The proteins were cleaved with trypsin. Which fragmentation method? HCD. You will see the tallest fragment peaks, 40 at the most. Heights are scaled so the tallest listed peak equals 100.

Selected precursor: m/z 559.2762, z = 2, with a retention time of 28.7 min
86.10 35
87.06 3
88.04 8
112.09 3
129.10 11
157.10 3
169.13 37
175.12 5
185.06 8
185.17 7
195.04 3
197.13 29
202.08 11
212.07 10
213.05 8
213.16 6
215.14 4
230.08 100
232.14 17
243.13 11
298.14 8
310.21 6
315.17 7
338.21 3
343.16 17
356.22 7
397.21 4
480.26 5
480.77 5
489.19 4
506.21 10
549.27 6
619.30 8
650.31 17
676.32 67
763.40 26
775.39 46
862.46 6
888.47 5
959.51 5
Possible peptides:
* DNIVGLNC(cam)GR - confident
Modifications: carbamidomethylation on C8
Molecular formula: C44H76N16O16S
Calculated mass: 1116.5346 Da
Matched intensity: 65%
What each peak is:
86.10 35 immonium L/I
87.06 3 immonium N
88.04 8 a1
112.09 3 immonium R-NH3
129.10 11 none
157.10 3 none
169.13 37 none
175.12 5 y1
185.06 8 none
185.17 7 internal-IV-CO
195.04 3 none
197.13 29 none
202.08 11 a2
212.07 10 b2-H2O
213.05 8 b2-NH3
213.16 6 internal-IV
215.14 4 none
230.08 100 b2
232.14 17 y2
243.13 11 none
298.14 8 none
310.21 6 none
315.17 7 a3
338.21 3 none
343.16 17 b3
356.22 7 none
397.21 4 none
480.26 5 none
480.77 5 none
489.19 4 y4-NH3
506.21 10 y4
549.27 6 none
619.30 8 y5
650.31 17 none
676.32 67 y6
763.40 26 none
775.39 46 y7
862.46 6 none
888.47 5 y8
959.51 5 none
Likely co-fragmented peptide: GVPVLTTTDGR, 2+, precursor 558.31. Ions: 157.10 [b2], 549.27 [y5], 650.31 [y6], 763.40 [y7], 862.46 [y8], 959.51 [y9]